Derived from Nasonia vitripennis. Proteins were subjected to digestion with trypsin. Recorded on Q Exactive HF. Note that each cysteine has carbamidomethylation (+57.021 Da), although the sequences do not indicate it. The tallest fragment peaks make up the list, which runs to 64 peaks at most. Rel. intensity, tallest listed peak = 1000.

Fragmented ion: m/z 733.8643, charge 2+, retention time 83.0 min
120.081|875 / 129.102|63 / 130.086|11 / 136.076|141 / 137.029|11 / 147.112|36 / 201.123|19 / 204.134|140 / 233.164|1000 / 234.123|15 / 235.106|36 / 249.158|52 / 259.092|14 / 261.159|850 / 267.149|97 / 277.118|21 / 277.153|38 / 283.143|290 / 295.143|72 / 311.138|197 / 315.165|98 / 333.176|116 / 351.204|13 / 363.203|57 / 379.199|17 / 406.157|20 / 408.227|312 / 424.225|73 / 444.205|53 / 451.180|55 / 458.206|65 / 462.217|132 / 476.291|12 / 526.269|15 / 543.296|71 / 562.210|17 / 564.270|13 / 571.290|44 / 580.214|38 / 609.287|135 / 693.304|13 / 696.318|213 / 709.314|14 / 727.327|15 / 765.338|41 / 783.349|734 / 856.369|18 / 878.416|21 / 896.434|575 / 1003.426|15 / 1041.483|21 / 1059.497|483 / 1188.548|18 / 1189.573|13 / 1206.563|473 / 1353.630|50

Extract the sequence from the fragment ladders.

The precursor at m/z 733.8643 with charge 2+ has a neutral mass of 1465.714 Da.

Reading from the C-terminal end, the y series starts at water plus a proton (19.018):
y1 147.112: +128.094 = K
y2 204.134: +57.022 = G
y3 333.176: +129.042 = E
y4 462.217: +129.041 = E
y5 609.287: +147.070 = F
y6 696.318: +87.031 = S
y7 783.349: +87.031 = S
y8 896.434: +113.085 = L/I
y9 1059.497: +163.063 = Y
y10 1206.563: +147.066 = F
y11 1353.630: +147.067 = F
From the last y ion to the whole peptide (MH+): 113.09 = L/I

The b ions, taken from the N-terminus, build up from a proton (1.007):
b2 261.159: +260.152 = maybe F + L/I; order not shown
b3 408.227: +147.068 = F
b4 571.290: +163.063 = Y

LFFYISSFEEGK, calculated mass 1465.713 Da, is the peptide that was matched. Note that the steps do not separate L from I.

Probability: 99%
Assignments:
* 120.081 = immonium F
* 129.102 = y1-H2O
* 130.086 = y1-NH3
* 136.076 = immonium Y
* 147.112 = y1
* 201.123 = internal IS
* 204.134 = y2
* 233.164 = a2
* 235.106 = internal SF
* 249.158 = internal YI-CO
* 259.092 = internal EE
* 261.159 = b2
* 267.149 = internal FF-CO
* 277.118 = internal FE
* 277.153 = internal YI
* 283.143 = internal FY-CO
* 295.143 = internal FF
* 311.138 = internal FY
* 315.165 = y3-H2O
* 333.176 = y3
* 406.157 = internal FEE
* 408.227 = b3
* 424.225 = internal FYI
* 444.205 = y4-H2O
* 451.180 = internal SSFE
* 458.206 = internal FFY
* 462.217 = y4
* 543.296 = a4
* 571.290 = b4
* 609.287 = y5
* 696.318 = y6
* 765.338 = y7-H2O
* 783.349 = y7
* 878.416 = y8-H2O
* 896.434 = y8
* 1041.483 = y9-H2O
* 1059.497 = y9
* 1188.548 = y10-H2O
* 1206.563 = y10
* 1353.630 = y11